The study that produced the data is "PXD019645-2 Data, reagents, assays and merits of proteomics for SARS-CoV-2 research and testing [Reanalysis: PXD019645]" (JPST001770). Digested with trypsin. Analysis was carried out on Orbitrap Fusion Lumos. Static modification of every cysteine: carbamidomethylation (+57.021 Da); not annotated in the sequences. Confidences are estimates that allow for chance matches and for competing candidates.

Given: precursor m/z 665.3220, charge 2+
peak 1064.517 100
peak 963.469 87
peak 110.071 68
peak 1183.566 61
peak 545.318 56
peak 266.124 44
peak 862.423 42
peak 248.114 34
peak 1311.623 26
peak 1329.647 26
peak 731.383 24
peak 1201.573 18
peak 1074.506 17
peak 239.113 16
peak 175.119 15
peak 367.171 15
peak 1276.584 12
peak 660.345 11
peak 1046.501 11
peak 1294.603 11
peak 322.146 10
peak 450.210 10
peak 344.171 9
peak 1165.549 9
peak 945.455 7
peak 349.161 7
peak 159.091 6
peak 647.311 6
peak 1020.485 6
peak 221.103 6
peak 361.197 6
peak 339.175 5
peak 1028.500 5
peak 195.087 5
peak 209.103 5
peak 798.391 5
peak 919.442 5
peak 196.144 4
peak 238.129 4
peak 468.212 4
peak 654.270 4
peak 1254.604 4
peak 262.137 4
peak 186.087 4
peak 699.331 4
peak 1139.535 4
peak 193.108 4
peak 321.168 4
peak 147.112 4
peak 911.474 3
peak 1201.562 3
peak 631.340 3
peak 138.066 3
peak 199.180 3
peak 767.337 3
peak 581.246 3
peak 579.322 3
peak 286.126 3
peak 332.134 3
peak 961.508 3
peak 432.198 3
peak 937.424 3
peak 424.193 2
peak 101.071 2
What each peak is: {"101.071": "a2", "110.071": "H immonium", "159.091": "W immonium", "175.119": "y1", "209.103": "int. AH", "221.103": "int. HT-H2O", "238.129": "a3", "239.113": "int. HT", "248.114": "b3-H2O", "266.124": "b3", "339.175": "a4", "344.171": "y2-NH3", "349.161": "b4-H2O", "361.197": "y2", "367.171": "b4", "450.210": "b5-H2O", "545.318": "y4", "581.246": "b6-H2O", "660.345": "y5", "731.383": "y6", "862.423": "y7", "945.455": "y8-H2O", "963.469": "y8", "1046.501": "y9-H2O", "1064.517": "y9", "1183.566": "y10-H2O", "1201.573": "y10", "1254.604": "y11-H2O"}
Peptide: GAHTTMADALWR
Estimated confidence: 0.99
Modified residues: none
Molecular formula: C57H88N18O17S
Mass error: -0.1 ppm
Bond coverage: 9 of 11
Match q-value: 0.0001
Stretches of unproven order: G1-A2, A9-L10